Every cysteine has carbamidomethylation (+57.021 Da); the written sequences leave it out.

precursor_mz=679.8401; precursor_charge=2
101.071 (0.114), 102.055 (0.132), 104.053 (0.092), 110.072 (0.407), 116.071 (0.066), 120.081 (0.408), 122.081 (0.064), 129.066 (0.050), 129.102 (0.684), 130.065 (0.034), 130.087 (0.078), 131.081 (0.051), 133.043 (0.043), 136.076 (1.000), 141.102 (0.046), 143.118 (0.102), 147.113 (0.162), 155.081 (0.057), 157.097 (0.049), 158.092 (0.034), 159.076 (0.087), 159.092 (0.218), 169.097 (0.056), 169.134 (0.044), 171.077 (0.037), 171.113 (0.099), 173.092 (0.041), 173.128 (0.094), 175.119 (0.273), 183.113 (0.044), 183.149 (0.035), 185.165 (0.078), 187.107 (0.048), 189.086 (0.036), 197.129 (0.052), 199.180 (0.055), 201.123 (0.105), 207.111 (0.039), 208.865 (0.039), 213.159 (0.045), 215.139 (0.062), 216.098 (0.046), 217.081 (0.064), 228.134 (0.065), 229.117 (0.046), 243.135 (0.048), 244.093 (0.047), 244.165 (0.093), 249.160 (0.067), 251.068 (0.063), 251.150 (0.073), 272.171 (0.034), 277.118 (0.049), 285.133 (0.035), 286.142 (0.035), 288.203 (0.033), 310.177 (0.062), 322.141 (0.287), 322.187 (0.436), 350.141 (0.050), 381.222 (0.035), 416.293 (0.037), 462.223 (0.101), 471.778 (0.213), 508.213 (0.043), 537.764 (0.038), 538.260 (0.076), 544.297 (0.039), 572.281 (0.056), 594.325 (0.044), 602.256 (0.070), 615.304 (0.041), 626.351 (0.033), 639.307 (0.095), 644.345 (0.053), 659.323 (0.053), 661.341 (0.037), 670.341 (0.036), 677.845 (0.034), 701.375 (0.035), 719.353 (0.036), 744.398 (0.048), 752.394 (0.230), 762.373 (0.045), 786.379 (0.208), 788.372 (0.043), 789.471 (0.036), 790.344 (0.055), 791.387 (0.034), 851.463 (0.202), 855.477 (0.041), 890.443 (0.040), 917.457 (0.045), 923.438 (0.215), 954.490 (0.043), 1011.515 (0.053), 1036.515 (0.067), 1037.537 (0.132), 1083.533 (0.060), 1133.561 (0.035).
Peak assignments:
ion	m/z
y1 +K	147.113
y2 +Y	310.177
y5 +NGL	594.325
y7 +AS	752.394
y8 +V	851.463
y9 +W	1037.537
b2 +TG	159.076
b3 +Y	322.141
y1-H2O	129.102
y1-NH3	130.087
a2	131.081
Y immonium	136.076
W immonium	159.092
Proposed sequence: TGYWVASNGLYK
Probability correct: 99%
Intensity explained: 33%
Backbone bonds with an ion: 7 of 11
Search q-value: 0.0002
Neutral mass: 1357.666 Da

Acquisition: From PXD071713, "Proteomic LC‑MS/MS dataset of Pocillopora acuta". Sample from Pocillopora acuta. Sample details: material: whole larvae (pool of 10); time: stage 4 settler. Digestion enzyme: trypsin. The mass spectrometer used was Q Exactive HF, with HCD as the fragmentation method.